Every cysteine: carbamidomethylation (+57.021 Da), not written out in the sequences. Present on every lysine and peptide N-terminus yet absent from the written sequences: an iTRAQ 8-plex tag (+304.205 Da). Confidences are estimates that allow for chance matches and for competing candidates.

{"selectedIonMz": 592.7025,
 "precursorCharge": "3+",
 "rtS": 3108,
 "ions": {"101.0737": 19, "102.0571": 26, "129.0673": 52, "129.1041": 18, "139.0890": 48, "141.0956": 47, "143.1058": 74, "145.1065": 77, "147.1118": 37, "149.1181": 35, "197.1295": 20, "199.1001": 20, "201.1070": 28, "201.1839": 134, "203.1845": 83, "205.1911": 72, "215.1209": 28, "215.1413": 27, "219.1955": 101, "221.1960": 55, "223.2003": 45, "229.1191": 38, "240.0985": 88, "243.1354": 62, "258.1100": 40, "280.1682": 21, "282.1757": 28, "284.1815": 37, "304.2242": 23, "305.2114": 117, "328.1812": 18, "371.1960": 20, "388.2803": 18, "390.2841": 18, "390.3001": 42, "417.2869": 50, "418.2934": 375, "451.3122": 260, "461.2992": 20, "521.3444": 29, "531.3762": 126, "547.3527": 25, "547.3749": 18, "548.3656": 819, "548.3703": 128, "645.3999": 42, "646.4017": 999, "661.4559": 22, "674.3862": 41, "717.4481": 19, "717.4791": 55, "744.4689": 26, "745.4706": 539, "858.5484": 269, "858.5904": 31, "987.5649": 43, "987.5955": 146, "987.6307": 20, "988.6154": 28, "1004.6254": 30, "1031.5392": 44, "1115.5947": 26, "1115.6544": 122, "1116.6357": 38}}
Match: ILDVLEQIPK
P(correct): 99%
Modified residues: only the fixed ones | Share of listed intensity explained: 54% | Cleavages seen: 9 of 9 | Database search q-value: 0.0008 | Neutral mass: 1775.086 Da
Assignments: 305.2114 (intact tag), 328.1812 (int(LDV)), 390.3001 (a(1)), 418.2934 (b(1)), 451.3122 (y(1)), 531.3762 (b(2)), 548.3703 (y(2)), 646.4017 (b(3)), 661.4559 (y(3)), 717.4791 (a(4)), 745.4706 (b(4)), 858.5484 (b(5)), 987.5955 (b(6)), 1115.6544 (b(7))

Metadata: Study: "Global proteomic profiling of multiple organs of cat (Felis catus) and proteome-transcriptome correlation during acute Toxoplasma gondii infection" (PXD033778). Derived from Felis catus. Tissue lysed in urea/thiourea, trypsin digestion, 8-plex iTRAQ labelling, SCX into 20 fractions, nanoLC on C18, TripleTOF 5600 data-dependent acquisition. Conditions of this sample: time: 7 days post-infection. Digest: trypsin. Acquisition was done on TripleTOF 5600.